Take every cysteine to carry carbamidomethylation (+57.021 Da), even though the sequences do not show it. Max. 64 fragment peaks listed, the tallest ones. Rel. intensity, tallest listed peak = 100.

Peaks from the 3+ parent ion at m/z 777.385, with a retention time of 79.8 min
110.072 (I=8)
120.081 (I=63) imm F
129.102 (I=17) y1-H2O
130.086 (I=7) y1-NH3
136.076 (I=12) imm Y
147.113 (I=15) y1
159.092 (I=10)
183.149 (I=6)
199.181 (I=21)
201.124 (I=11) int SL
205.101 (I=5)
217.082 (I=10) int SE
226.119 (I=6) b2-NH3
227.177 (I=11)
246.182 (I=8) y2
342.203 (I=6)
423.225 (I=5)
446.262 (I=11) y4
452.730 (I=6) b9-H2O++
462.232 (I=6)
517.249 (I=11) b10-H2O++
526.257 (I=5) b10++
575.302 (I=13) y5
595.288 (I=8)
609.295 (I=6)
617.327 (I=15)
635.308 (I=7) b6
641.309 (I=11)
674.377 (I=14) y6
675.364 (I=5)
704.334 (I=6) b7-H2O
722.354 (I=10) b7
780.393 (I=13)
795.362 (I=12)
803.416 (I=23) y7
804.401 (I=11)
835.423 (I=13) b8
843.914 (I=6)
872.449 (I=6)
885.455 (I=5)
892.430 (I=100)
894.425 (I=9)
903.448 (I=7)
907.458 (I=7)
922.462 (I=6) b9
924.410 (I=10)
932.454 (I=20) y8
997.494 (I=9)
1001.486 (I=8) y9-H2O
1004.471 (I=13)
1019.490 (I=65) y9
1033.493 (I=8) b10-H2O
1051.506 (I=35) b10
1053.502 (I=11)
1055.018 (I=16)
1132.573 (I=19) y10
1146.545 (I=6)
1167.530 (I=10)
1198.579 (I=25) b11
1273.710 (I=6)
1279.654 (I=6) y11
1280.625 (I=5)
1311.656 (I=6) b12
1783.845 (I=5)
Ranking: {"KNYASASLSEFLSEEVEAEVK": "99%"}
Molecular formula: C102H160N24O38
Calculated monoisotopic mass: 2329.1325 Da
Explained intensity: 54%
Bonds covered: 14 of 20
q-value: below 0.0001
Order not fixed by the main ion series: K1-A6, A18-E19

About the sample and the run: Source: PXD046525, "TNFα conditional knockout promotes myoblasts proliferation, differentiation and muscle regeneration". The sample was sourced from Mus musculus. Conditions of this sample: material: primary myoblasts; genotype: floxed control (Tnf flox); time: 2 days differentiation; extract: nuclear protein fraction. Peptides were generated by digestion with trypsin. Acquisition details: instrument Orbitrap Exploris 480, fragmentation HCD.